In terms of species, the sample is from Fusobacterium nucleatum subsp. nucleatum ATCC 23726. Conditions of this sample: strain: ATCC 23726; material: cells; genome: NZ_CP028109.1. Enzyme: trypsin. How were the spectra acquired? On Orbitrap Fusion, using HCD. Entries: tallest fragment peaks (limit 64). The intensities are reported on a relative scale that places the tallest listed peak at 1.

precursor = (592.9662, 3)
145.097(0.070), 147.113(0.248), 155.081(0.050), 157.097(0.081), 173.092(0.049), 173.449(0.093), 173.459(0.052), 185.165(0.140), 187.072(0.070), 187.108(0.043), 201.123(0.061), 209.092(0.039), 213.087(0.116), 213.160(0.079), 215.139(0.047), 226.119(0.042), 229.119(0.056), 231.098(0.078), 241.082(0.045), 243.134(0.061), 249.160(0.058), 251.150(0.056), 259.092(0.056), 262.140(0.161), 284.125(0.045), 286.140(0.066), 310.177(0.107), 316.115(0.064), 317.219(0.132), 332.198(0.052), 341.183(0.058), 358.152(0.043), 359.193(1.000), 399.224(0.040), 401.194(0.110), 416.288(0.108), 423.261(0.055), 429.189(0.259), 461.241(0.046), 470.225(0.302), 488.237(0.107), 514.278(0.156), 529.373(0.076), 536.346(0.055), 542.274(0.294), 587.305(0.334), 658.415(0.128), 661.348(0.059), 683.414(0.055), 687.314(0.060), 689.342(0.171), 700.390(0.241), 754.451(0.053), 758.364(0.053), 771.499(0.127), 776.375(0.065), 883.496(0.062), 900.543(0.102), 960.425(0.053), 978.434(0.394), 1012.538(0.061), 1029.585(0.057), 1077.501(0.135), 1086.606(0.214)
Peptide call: AGYHIFSSDVIVEPDK (prob. 35%); else AGYHIFSSDVLVEPDK (prob. 30%); else AGYHLFSSDVLVEPDK (prob. 30%)
I/L variants: identical fragment masses.
Neutral mass: 1775.877 Da
Assigned peaks under the best match: 147.11 -> y1, 262.14 -> y2, 359.19 -> y3, 488.24 -> y4, 587.31 -> y5, 700.39 -> y6, 429.19 -> b4, 542.27 -> b5, 689.34 -> b6, 776.38 -> b7, 978.43 -> b9, 1077.50 -> b10, 341.18 -> y3-H2O, 470.23 -> y4-H2O, 960.43 -> b9-H2O, 401.19 -> a4, 514.28 -> a5, 661.35 -> a6, 185.17 -> internal-VI-CO, 201.12 -> internal-VE-CO, 213.09 -> internal-PD, 213.16 -> internal-VI, 229.12 -> internal-VE, 251.15 -> internal-HI, 358.15 -> internal-GYH